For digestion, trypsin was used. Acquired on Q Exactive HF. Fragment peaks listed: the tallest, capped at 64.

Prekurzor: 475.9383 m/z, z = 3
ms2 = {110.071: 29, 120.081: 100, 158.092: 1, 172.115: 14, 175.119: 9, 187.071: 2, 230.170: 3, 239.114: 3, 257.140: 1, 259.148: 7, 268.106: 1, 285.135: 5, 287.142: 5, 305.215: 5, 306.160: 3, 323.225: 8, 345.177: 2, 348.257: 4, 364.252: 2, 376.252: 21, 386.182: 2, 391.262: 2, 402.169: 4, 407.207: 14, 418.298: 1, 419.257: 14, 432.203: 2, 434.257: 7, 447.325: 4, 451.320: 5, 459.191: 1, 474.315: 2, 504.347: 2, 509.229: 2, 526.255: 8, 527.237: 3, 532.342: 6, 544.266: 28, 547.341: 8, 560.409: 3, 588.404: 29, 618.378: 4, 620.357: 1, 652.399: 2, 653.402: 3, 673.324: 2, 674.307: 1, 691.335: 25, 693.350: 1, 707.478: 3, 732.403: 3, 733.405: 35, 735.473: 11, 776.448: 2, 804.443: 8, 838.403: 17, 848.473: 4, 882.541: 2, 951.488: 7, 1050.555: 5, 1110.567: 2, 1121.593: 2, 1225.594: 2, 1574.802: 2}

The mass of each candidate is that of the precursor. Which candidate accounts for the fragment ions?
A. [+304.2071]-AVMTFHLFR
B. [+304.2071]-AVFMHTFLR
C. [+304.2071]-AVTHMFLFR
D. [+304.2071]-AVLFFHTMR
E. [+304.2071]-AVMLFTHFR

The answer is [+304.2071]-AVLFFHTMR, option D.

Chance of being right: 99%
Peak labels: 110.071 [immonium H], 120.081 [immonium F], 158.092 [y1-NH3], 175.119 [y1], 239.114 [internal HT], 257.140 [internal FH-CO], 285.135 [internal FH], 305.215 [intact tag], 306.160 [y2], 348.257 [a1], 376.252 [b1], 386.182 [internal FHT], 407.207 [y3], 432.203 [internal FFH], 447.325 [a2], 526.255 [y4-H2O], 527.237 [y4-NH3], 544.266 [y4], 560.409 [a3], 588.404 [b3], 673.324 [y5-H2O], 674.307 [y5-NH3], 691.335 [y5], 707.478 [a4], 735.473 [b4], 838.403 [y6], 882.541 [b5], 951.488 [y7], 1050.555 [y8]